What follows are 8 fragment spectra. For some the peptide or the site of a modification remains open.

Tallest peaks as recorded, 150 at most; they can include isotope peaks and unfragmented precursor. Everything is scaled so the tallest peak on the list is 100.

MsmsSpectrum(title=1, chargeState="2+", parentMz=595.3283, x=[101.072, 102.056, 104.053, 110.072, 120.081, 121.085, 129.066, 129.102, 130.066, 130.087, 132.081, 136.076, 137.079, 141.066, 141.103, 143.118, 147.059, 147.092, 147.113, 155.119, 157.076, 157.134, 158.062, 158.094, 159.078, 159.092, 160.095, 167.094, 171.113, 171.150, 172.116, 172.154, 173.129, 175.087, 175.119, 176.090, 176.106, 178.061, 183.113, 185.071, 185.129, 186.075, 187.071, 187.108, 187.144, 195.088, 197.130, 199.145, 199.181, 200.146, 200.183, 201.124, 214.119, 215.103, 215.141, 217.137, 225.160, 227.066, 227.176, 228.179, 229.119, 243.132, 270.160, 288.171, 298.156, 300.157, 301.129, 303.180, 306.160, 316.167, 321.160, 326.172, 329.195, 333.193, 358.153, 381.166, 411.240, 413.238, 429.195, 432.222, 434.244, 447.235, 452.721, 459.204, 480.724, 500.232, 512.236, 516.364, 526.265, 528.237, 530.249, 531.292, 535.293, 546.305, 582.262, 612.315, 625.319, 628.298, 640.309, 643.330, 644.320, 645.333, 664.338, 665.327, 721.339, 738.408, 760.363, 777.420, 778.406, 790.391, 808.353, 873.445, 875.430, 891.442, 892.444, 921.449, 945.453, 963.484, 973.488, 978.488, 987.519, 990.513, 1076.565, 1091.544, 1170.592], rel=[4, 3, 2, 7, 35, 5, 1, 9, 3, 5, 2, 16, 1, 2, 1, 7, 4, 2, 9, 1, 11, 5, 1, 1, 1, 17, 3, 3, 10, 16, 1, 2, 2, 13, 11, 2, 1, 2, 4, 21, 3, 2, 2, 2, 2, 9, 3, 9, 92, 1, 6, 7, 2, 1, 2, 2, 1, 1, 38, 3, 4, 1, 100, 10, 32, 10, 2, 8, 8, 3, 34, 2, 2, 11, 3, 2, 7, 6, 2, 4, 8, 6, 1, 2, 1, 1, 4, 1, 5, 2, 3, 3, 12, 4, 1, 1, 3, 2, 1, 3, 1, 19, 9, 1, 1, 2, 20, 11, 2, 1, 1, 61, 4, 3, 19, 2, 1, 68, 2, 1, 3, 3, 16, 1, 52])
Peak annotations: 199.181 -> a2, 963.484 -> y8, 227.176 -> b2, 321.160 -> y2, 892.444 -> y7, 1076.565 -> y9, 535.293 -> y4, 777.420 -> y6, 300.157 -> internal LAD, 147.113 -> y1, 129.102 -> y1-H2O, 664.338 -> y5, 434.244 -> y3, 200.183 -> a2 isotope, 413.238 -> b4, 130.087 -> y1-NH3, 102.056 -> Imm-E, 228.179 -> b2 isotope, 738.408 -> b7-H2O
Candidate: ILADLETLC[+71.0371]K (prob. 0.90)

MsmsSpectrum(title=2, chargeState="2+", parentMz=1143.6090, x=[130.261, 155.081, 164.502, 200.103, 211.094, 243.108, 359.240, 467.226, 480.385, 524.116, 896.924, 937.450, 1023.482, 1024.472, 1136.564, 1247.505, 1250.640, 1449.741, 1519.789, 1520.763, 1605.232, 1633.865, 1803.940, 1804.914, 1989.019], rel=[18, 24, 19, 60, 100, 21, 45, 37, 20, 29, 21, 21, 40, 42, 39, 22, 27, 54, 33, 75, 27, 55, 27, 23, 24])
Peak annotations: 200.103 -> b3, 359.240 -> y3, 1023.482 -> y9, 1136.564 -> y10, 467.226 -> b6-NH3, 1519.789 -> y14, 243.108 -> internal NAG
Candidate: AGAVNAGLLAAQILSAFDEDLAR (prob. 0.60)

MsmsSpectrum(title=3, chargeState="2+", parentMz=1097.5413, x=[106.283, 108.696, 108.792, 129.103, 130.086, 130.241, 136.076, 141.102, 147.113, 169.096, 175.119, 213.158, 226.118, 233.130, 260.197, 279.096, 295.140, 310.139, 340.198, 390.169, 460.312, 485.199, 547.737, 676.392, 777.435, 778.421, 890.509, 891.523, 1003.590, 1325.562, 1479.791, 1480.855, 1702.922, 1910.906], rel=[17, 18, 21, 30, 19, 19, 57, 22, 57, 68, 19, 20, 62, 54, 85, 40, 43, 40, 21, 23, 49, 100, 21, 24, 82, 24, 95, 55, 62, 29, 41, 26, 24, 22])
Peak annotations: 485.199 -> internal PAGSGD, 890.509 -> y8, 260.197 -> y2, 777.435 -> y7, 1003.590 -> y9, 226.118 -> internal PAG, 147.113 -> y1, 460.312 -> y4, 1479.791 -> y13, 310.139 -> b3-H2O, 129.103 -> y1-H2O, 676.392 -> y6, 130.086 -> y1-NH3
Candidate: ETPAGSGDFEEAILTTDTVIK (prob. 0.90)
Chemical formula: C95H152N22O37

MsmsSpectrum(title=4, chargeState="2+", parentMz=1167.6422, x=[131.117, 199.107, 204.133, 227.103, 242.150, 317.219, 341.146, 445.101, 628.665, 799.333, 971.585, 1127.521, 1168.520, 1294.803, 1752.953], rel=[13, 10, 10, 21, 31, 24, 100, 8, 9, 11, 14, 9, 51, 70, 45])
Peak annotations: 341.146 -> internal PEN, 1294.803 -> y12, 1752.953 -> y16, 242.150 -> b2, 317.219 -> y3, 971.585 -> y9, 204.133 -> y2
Candidate: LQPENPTMEPIILQNVSILGK (prob. 0.90)
Chemical formula: C104H176N26O32S

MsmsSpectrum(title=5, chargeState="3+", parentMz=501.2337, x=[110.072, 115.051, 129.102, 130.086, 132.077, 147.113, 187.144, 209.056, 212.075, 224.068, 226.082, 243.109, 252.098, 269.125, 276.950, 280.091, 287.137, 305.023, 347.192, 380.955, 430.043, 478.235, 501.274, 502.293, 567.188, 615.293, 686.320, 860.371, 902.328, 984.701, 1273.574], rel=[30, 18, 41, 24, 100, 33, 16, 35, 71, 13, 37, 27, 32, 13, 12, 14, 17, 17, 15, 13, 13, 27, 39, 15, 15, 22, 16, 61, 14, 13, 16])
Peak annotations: 860.371 -> y7, 129.102 -> y1-H2O, 226.082 -> b2-NH3, 147.113 -> y1, 110.072 -> Imm-H, 243.109 -> b2, 478.235 -> y4, 130.086 -> y1-NH3, 615.293 -> y5, 287.137 -> internal ANT, 686.320 -> y6, 347.192 -> y3, 269.125 -> internal ANT-H2O
Candidate: NQANTIC[+71.0371]AHMAEK (prob. 0.90)

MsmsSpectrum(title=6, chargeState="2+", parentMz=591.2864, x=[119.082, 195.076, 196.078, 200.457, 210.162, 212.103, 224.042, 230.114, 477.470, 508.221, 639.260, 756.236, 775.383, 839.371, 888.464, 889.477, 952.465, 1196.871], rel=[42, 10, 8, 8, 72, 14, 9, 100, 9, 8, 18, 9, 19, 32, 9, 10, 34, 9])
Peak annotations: 230.114 -> b2, 952.465 -> y8, 839.371 -> y7, 775.383 -> y7-CH4SO, 639.260 -> y5, 212.103 -> b2-H2O, 888.464 -> y8-CH4SO, 508.221 -> y4
Candidate: TQITVMGM[Oxidation]ER (prob. 0.85)
Chemical formula: C47H84N14O17S2

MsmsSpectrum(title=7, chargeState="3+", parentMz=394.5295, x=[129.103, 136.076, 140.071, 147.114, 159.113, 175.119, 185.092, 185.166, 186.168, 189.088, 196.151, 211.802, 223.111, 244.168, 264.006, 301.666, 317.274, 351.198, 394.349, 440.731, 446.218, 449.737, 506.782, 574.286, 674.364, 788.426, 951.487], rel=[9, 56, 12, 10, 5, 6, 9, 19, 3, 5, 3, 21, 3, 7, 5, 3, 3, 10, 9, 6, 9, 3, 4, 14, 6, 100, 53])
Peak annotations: 788.426 -> y6, 136.076 -> Imm-Y, 951.487 -> y7, 351.198 -> y5 2+, 446.218 -> y3, 175.119 -> y1, 301.666 -> y4 2+
Candidate: ETYSVRPC[+71.0371]R (prob. 0.90)

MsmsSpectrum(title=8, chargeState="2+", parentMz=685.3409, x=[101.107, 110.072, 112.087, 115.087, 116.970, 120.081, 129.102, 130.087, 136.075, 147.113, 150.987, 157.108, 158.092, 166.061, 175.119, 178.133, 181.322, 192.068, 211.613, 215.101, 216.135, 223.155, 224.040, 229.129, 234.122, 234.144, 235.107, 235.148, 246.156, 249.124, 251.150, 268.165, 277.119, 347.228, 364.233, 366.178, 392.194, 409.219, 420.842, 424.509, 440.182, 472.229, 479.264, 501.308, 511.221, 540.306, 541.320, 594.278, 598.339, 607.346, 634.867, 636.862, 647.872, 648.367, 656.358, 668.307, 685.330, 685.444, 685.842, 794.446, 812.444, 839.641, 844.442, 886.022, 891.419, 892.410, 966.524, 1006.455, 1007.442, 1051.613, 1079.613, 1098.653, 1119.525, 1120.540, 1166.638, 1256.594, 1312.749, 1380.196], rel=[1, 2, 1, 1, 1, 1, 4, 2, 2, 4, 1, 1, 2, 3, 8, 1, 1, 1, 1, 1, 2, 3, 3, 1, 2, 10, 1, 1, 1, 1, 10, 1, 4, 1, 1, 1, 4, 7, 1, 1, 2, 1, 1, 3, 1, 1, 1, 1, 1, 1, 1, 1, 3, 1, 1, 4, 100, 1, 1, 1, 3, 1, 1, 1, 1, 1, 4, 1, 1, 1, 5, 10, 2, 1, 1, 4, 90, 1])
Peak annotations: 251.150 -> b2, 234.144 -> y2, 147.113 -> y1, 1256.594 -> y10, 129.102 -> y1-H2O, 223.155 -> a2, 216.135 -> y2-H2O, 1119.525 -> y9, 136.075 -> Imm-Y, 130.087 -> y1-NH3, 110.072 -> Imm-H, 364.233 -> b3, 1006.455 -> y8, 891.419 -> y7, 479.264 -> b4, 366.178 -> internal HLD, 101.107 -> Imm-K, 235.148 -> y2 isotope, 844.442 -> b7
Candidate: LHLDLHDEYSK (prob. 0.99)
Chemical formula: C61H92N16O20

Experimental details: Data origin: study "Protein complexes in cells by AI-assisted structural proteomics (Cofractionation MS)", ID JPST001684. Organism of origin: Bacillus subtilis subsp. subtilis str. 168. The peptides result from digestion with trypsin. These spectra were measured on Q Exactive.